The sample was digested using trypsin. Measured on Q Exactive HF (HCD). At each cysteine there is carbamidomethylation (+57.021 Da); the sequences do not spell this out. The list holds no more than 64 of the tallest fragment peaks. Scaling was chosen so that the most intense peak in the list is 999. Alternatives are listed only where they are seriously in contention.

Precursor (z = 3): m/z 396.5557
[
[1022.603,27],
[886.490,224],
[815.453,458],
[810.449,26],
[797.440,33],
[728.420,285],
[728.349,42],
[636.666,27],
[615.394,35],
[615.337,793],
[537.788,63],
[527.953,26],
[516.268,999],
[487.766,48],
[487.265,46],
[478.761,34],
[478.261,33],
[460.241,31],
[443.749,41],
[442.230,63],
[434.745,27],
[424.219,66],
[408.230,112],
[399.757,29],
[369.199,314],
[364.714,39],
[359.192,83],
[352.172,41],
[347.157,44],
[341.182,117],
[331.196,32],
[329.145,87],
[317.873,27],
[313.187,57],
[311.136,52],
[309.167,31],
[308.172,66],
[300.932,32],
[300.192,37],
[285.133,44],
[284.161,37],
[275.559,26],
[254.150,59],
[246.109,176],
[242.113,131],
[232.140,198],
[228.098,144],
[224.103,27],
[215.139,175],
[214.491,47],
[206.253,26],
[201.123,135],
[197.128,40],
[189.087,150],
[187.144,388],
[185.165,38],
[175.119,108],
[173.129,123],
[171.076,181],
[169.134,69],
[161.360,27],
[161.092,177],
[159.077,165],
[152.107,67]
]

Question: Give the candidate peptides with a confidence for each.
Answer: ITSASLVFHGR
P(correct): 99%

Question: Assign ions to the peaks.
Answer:
ion	m/z
y1	175.119
y2	232.140
y3	369.199
y4	516.268
y5	615.337
y5++	308.172
y6	728.420
y6++	364.714
y7	815.453
y7++	408.230
y8	886.490
y8++	443.749
y9++	487.265
y10++	537.788
b2	215.139
b5	460.241
b9++	478.761
y3-NH3	352.172
y7-H2O	797.440
y8-H2O++	434.745
y9-H2O++	478.261
b2-H2O	197.128
b3-H2O	284.161
b5-H2O	442.230
a2	187.144
int(SA)	159.077
int(TS-CO)	161.092
int(TS-H2O)	171.076
int(SL-CO)	173.129
int(TS)	189.087
int(SL)	201.123
int(SAS-H2O)	228.098
int(SAS)	246.109
int(FH)	285.133
int(SLV)	300.192
int(TSAS)	347.157
int(SASL)	359.192
y9++ isotope	487.766